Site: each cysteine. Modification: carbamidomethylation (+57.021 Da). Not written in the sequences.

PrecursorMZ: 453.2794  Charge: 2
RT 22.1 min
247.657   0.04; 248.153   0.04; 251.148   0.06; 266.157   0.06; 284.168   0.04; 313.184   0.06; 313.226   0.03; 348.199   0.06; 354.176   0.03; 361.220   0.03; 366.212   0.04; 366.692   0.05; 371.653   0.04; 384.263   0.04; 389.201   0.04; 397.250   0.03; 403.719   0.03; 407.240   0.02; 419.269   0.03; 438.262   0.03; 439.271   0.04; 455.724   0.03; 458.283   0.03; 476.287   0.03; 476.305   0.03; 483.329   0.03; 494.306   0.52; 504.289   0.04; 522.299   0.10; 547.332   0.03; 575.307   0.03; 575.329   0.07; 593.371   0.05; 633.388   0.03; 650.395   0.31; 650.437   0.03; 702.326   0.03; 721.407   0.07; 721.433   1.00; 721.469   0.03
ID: AIAGVPLHK - confident
Modified residues: none | Precursor error: -5.7 ppm | Share of listed intensity explained: 66% | Backbone bonds with an ion: 6 of 8 | Organism: Caulobacter vibrioides | Neutral mass: 904.544 Da | Peptide ends: one end was not made by the enzyme | Stretches of unproven order: A1-I2, H8-K9
Ions assigned:
284.17,y2
397.25,y3
494.31,y4
247.66,y4++
593.37,y5
650.40,y6
721.43,y7
361.22,y7++
313.18,b4
251.15,internal LH
348.20,internal PLH

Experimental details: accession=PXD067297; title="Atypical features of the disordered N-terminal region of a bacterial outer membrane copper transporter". The sample under study is from Caulobacter vibrioides NA1000. Sample details: strain: NA1000; medium: PYE. Digested with trypsin. Measured on timsTOF Pro.